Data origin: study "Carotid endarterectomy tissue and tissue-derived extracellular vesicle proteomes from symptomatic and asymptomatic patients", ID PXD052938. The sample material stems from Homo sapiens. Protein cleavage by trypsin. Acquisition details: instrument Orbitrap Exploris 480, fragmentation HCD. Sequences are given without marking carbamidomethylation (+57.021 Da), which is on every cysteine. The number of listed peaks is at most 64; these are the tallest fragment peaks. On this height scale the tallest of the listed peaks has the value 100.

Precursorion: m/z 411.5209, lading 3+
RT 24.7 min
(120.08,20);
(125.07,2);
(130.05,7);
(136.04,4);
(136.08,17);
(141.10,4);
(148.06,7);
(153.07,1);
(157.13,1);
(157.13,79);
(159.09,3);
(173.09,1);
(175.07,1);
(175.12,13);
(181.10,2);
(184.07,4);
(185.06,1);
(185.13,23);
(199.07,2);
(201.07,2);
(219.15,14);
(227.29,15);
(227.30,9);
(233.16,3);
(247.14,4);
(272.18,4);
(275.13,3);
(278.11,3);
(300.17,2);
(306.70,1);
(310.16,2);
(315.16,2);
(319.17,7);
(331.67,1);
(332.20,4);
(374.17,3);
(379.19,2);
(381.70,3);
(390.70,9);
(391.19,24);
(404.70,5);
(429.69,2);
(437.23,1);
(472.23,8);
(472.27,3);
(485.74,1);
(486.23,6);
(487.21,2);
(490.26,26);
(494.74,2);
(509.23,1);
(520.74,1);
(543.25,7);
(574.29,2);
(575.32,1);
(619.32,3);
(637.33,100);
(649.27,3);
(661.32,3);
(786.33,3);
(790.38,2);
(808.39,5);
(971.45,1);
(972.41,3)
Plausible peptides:
1. IWHHSFYNE	0.95
Elemental formula: C59H73N15O15
Calculated monoisotopic mass: 1231.5411 Da
Intensity explained: 19%
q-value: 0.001
Cleavage: one end was not made by the enzyme
Fragment ions: 148.06 y(1) | 300.17 b(2) | 437.23 b(3) | 574.29 b(4) | 661.32 b(5) | 808.39 b(6) | 404.70 b(6)^2+ | 971.45 b(7) | 486.23 b(7)^2+ | 543.25 b(8)^2+ | 130.05 y(1)-H2O | 790.38 b(6)-H2O | 272.18 a(2) | 120.08 F immonium | 136.08 Y immonium | 159.09 W immonium